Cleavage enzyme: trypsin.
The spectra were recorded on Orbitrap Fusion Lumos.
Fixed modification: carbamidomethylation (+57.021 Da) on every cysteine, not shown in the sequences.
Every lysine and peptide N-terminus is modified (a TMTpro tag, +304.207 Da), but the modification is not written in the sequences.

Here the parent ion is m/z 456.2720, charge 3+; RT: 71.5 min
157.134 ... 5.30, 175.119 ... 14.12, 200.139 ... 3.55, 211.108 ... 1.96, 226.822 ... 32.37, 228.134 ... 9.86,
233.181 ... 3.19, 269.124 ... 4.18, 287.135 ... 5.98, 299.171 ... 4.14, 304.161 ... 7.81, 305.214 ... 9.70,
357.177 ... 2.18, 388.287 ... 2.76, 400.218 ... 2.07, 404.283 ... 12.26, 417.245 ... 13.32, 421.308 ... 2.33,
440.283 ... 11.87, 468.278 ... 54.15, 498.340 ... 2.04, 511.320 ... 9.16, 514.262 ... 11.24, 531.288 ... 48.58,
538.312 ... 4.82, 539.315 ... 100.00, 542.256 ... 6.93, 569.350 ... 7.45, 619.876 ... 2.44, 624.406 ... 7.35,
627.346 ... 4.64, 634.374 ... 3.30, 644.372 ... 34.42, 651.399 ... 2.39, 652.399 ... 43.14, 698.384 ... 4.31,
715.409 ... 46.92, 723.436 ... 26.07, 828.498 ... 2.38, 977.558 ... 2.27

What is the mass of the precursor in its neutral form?
1365.794 Da, the result of (m/z minus 1.00728) times 3.

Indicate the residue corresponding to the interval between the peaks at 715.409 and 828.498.
Delta = 113.089; match: leucine or isoleucine (L/I) (residue mass 113.084).

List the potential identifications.
YAIALNLER
Conf.: 99%

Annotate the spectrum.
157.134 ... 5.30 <n/a>, 175.119 ... 14.12 <y1>, 200.139 ... 3.55 <internal-LN-CO>, 211.108 ... 1.96 <n/a>, 226.822 ... 32.37 <n/a>, 228.134 ... 9.86 <internal-LN>,
233.181 ... 3.19 <n/a>, 269.124 ... 4.18 <n/a>, 287.135 ... 5.98 <y2-NH3>, 299.171 ... 4.14 <internal-ALN>, 304.161 ... 7.81 <y2>, 305.214 ... 9.70 <cleaved tag>,
357.177 ... 2.18 <internal-NLE>, 388.287 ... 2.76 <n/a>, 400.218 ... 2.07 <y3-NH3>, 404.283 ... 12.26 <n/a>, 417.245 ... 13.32 <y3>, 421.308 ... 2.33 <n/a>,
440.283 ... 11.87 <a1>, 468.278 ... 54.15 <b1>, 498.340 ... 2.04 <n/a>, 511.320 ... 9.16 <a2>, 514.262 ... 11.24 <y4-NH3>, 531.288 ... 48.58 <y4>,
538.312 ... 4.82 <n/a>, 539.315 ... 100.00 <b2>, 542.256 ... 6.93 <n/a>, 569.350 ... 7.45 <n/a>, 619.876 ... 2.44 <n/a>, 624.406 ... 7.35 <a3>,
627.346 ... 4.64 <y5-NH3>, 634.374 ... 3.30 <n/a>, 644.372 ... 34.42 <y5>, 651.399 ... 2.39 <n/a>, 652.399 ... 43.14 <b3>, 698.384 ... 4.31 <y6-NH3>,
715.409 ... 46.92 <y6>, 723.436 ... 26.07 <b4>, 828.498 ... 2.38 <y7>, 977.558 ... 2.27 <n/a>

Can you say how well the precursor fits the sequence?
The calculated value is m/z 456.2720, and the resulting error is +0.1 ppm.